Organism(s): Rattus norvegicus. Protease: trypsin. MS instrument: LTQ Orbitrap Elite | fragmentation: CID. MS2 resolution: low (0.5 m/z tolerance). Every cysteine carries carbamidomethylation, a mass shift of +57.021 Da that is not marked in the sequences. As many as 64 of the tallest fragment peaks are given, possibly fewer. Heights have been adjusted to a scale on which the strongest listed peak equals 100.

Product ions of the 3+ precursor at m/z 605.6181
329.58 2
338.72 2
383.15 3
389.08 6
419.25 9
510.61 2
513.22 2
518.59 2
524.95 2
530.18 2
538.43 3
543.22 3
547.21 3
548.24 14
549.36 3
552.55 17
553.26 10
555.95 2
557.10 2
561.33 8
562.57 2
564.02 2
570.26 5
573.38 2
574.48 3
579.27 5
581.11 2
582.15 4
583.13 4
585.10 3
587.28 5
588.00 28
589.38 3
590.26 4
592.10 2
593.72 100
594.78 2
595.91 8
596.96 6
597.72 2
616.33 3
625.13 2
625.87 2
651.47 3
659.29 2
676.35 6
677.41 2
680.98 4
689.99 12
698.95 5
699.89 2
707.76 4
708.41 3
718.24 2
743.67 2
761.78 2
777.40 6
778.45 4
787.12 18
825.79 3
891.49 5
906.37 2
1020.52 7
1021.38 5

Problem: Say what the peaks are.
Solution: 419.25 -> y4; 548.24 -> y5; 676.35 -> y6; 777.40 -> y7; 787.12 -> y14^2+; 570.26 -> b10^2+; 561.33 -> b10-18^2+; 689.99 -> b12-18^2+; 549.36 -> y5 iso1; 677.41 -> y6 iso1

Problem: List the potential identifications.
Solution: ELGTLHEEETQEGSQK
Probability correct: 0.99

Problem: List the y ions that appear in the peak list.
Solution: y4, y5, y6, y7 and y14.